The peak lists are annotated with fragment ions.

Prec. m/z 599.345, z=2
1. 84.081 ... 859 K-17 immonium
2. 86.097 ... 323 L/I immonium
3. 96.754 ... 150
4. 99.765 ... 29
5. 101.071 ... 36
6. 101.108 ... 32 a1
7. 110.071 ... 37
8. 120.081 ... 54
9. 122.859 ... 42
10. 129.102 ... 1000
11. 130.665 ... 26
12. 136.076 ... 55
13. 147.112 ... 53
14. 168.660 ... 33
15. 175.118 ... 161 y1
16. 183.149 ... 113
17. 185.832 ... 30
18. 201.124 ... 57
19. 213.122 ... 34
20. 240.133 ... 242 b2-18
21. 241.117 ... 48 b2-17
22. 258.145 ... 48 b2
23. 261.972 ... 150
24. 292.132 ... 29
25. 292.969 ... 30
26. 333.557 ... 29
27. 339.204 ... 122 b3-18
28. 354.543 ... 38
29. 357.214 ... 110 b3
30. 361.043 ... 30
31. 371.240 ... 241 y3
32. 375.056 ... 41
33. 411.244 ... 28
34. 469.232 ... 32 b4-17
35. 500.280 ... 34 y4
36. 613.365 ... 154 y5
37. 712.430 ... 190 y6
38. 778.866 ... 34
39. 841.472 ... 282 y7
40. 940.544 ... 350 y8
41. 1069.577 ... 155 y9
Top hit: KEVEVIEPVR [99%]
Modifications: none
Calculated mass: 1196.6765 Da
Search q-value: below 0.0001
Measured neutral mass: 1196.675 Da

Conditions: The material is from Trichoplax sp. H2. Experimental condition: material: whole animals. Protein digestion was performed with trypsin. Run on Q Exactive, fragmented with HCD.